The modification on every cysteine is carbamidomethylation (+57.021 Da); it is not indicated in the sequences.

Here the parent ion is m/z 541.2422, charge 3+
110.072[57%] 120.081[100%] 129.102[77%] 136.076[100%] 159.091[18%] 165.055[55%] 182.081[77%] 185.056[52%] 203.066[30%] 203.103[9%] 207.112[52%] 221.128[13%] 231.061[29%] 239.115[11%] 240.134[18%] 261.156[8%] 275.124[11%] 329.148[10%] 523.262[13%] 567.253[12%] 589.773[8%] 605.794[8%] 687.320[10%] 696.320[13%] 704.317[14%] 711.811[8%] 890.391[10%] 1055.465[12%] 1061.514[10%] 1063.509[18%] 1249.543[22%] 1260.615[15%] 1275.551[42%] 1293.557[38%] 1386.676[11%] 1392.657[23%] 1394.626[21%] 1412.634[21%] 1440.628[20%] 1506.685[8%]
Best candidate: DDMEKIWHHTFY
Confidence in the match: near certain, 99%
PTMs: none
Formula: C75H100N18O21S
Calculated monoisotopic mass: 1620.7031 Da
Explained intensity: 62%
Bonds covered: 8 of 11
Residues the ladder does not order: E4-I6, H9-T10
Labelled peaks: y1 = 182.081, y2 = 329.148, y4 = 567.253, y5 = 704.317, y6 = 890.391, y9 = 1260.615, y10 2+ = 696.320, y11 = 1506.685, b2 = 231.061, b8 = 1055.465, b10 = 1293.557, b11 = 1440.628, y4-H2O 2+ = 275.124, y10-H2O 2+ = 687.320, b10-H2O = 1275.551, b11-H2O 2+ = 711.811, a2 = 203.066, a11 = 1412.634, int HT = 239.115, immonium H = 110.072, immonium F = 120.081, immonium Y = 136.076, immonium W = 159.091

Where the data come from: Sample species: Mus musculus. These are peptides measured without any protease digest. Instrument: Q Exactive.